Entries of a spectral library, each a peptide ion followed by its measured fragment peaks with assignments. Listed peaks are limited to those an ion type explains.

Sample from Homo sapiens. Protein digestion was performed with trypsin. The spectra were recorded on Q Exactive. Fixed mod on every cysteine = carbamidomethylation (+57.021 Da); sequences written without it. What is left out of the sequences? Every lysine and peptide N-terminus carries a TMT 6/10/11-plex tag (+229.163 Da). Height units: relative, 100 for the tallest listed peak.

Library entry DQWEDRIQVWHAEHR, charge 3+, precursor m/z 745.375
110.072	51	H immonium
175.120	80	y(1)
230.171	53	whole tag
312.179	88	y(2)
345.198	33	b(1)
666.359	66	y(10)^2
723.871	71	y(11)^2
835.398	25	y(6)
861.933	51	b(11)^2
903.407	36	b(5)
961.973	100	b(13)^2
How sure: high, 99%